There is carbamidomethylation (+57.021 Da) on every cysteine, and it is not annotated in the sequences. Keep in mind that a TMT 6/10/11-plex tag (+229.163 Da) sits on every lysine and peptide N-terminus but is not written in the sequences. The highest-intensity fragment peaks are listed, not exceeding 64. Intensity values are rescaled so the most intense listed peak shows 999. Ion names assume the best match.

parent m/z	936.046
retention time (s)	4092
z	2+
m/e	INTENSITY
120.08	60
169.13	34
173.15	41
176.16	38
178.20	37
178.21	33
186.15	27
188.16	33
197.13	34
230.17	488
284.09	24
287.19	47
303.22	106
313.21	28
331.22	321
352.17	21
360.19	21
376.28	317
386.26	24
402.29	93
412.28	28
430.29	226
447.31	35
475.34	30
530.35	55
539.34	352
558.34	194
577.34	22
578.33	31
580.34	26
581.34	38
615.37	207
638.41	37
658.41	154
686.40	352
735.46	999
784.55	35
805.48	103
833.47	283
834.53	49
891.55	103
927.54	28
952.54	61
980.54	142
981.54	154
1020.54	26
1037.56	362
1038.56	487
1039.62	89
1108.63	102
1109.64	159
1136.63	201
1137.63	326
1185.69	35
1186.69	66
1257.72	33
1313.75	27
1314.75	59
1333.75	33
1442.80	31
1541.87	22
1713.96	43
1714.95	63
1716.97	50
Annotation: 376.28 y1 +K, 539.34 y2 +Y, 638.41 y3 +V, 735.46 y4 +P, 834.53 y5 +V, 891.55 y6 +G, 1185.69 y8 +FF, 1313.75 y10 +GA, 331.22 b1 +T, 430.29 b2 +V, 558.34 b3 +Q, 615.37 b4 +G, 686.40 b5 +A, 833.47 b6 +F, 980.54 b7 +F, 1037.56 b8 +G, 1136.63 b9 +V, 412.28 b2-H2O, 1020.54 b8-NH3, 1314.75 b11-H2O, 303.22 a1, 402.29 a2, 530.35 a3, 658.41 a5, 805.48 a6, 952.54 a7, 1108.63 a9, 927.54 parent-NH3++, 169.13 int VP-CO, 197.13 int VP, 352.17 int FFG, 360.19 int PVY, 120.08 imm(F), 230.17 tag ion, 981.54 b7 isotope
Match: TVQGAFFGVPVYK
Assignment confidence: very strong, 99%
Alternative assignments: none close
Molecular formula: C85[13C]8H141N17[15N]2O21; Calculated mass: 1870.0759 Da; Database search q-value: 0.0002; Observed mass: 1870.077 Da; Order taken from the database: none

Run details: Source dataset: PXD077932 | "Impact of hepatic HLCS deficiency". The material is from Mus musculus. Sample conditions: run type: fraction series; material: liver; genotype: Hlcs floxed; time: 24 h fasted; tmt mix: eGFP-injected control and iCre-injected Hlcs liver knockout; fraction: 24. The protease used was trypsin. Fragment spectra were generated by HCD and measured on Orbitrap Fusion Lumos.